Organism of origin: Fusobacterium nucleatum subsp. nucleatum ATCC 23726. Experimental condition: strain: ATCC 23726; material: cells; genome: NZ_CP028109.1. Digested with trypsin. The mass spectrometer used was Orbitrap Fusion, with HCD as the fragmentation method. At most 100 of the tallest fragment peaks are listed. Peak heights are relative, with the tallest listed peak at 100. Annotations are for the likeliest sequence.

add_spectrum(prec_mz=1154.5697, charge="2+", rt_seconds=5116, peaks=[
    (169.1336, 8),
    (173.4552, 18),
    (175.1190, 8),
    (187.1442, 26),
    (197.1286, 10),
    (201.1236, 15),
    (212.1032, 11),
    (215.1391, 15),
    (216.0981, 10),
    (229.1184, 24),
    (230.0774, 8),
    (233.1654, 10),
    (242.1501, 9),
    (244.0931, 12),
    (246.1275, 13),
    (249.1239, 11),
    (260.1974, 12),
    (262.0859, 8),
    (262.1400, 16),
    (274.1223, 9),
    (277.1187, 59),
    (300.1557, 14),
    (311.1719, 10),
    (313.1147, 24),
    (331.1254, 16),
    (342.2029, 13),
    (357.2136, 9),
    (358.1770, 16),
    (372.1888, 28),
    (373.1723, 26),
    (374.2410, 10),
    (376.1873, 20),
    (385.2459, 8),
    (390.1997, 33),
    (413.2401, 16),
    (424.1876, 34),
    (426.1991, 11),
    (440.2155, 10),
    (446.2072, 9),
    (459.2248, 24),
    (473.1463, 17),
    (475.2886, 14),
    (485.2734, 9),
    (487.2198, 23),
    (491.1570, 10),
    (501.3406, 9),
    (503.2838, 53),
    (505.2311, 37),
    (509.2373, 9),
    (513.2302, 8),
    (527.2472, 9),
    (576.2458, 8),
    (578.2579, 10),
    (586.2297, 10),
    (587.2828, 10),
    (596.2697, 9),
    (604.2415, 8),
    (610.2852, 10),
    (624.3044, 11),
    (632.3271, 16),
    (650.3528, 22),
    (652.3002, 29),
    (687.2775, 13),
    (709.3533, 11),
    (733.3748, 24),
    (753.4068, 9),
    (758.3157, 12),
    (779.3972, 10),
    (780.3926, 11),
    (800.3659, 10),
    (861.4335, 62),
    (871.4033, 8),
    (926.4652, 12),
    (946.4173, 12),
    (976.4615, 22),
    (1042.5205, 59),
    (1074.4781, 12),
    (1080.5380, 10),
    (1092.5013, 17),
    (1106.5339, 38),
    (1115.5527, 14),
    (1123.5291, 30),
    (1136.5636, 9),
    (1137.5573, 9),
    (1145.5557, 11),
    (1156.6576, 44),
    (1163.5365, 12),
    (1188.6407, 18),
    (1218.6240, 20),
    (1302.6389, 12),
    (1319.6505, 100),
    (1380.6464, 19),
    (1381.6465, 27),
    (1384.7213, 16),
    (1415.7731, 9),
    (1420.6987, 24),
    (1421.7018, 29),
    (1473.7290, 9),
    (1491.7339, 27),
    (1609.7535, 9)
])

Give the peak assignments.
y3 +QVK: 374.2410
y4 +E: 503.2838
y5 +E: 632.3271
y6 +T: 733.3748
y8 +GA: 861.4335
y9 +D: 976.4615
y10 +F: 1123.5291
y12 +PV: 1319.6505
y13 +T: 1420.6987
y14 +A: 1491.7339
b2 +TL: 215.1391
y3-17: 357.2136
y4-18: 485.2734
y14-18: 1473.7290
b2-18: 197.1286
b3-18: 311.1719
b5-17: 426.1991
b6-17: 527.2472
b7-17: 687.2775
b8-17: 800.3659
b9-17: 871.4033
a2: 187.1442
p-18^2+: 1145.5557
int GGT: 216.0981
int DGA: 244.0931
int TC[Carbamidomethyl]IA: 446.2072
int PVFD: 459.2248
int PVFDGA: 587.2828
y13 isotope: 1421.7018

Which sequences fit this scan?
TLNGGTC[Carbamidomethyl]IATPVFDGATEEQVK - very likely, 90%

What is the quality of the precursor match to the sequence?
The theoretical value, m/z 1154.5599, yields a relative error of +8.5 ppm.

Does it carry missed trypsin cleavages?
None present.

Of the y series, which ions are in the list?
y3, y4, y5, y6, y8, y9, y10, y12, y13 and y14.

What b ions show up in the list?
b2.